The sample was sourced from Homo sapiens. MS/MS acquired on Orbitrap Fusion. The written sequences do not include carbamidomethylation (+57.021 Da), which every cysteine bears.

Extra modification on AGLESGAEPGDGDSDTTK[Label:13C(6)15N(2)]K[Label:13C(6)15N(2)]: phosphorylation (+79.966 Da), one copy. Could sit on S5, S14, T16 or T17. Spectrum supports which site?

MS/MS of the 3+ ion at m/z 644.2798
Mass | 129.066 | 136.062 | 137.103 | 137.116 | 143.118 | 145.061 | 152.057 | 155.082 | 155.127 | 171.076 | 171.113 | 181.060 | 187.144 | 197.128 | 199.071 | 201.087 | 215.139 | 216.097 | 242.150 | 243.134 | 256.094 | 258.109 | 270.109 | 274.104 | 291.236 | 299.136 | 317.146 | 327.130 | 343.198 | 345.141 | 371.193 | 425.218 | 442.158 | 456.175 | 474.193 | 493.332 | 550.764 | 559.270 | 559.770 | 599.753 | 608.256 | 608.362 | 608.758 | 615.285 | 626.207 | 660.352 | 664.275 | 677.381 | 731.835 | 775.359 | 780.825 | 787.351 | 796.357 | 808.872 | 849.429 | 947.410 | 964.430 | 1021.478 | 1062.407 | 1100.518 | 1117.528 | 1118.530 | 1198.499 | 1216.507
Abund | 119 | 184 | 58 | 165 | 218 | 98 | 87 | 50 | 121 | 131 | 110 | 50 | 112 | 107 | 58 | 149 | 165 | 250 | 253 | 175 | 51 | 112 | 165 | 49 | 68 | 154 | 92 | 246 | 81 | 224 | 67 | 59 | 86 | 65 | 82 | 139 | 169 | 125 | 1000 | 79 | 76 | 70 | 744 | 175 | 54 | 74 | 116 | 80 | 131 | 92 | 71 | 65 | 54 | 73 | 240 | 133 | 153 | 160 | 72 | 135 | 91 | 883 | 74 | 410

y4 at 493.332 and y5 at 608.362: consistent with S14, not with T16. S14, not T17, is consistent with y4 at 493.332 and y5 at 608.362. y11 2+ at 608.758, y8 at 947.410 and y11 at 1216.507 will fit S14 but will not fit S5. The modified residue is S14: AGLESGAEPGDGDS[Phospho]DTTK[Label:13C(6)15N(2)]K[Label:13C(6)15N(2)].

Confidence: near certain
Identified fragments: b2 129.07, y1-H2O 137.12, internal-GL-CO 143.12, internal-SG 145.06, internal-PG 155.08, y1 155.13, internal-GL 171.11, internal-AE 201.09, internal-LE-CO 215.14, internal-SGA 216.10, b3 242.15, internal-LE 243.13, internal-ESG-H2O 256.09, internal-GAE 258.11, internal-PGD 270.11, internal-ESG 274.10, y2 291.24, internal-PGDG 327.13, a4 343.20, internal-ESGA 345.14, b4 371.19, y8-H3PO4 2+ 425.22, internal-PGDGD 442.16, y4 493.33, y11-H3PO4 2+ 559.77, y11-H2O 2+ 599.75, y5 608.36, y11 2+ 608.76, y12-H2O 2+ 664.28, y6-H3PO4 677.38, y15-H3PO4 2+ 731.84, y6 775.36, y15 2+ 780.83, y16-H3PO4 2+ 796.36, y8-H3PO4 849.43, y8 947.41, y10-H3PO4 1021.48, y11-H3PO4 1118.53, y11-H2O 1198.50, y11 1216.51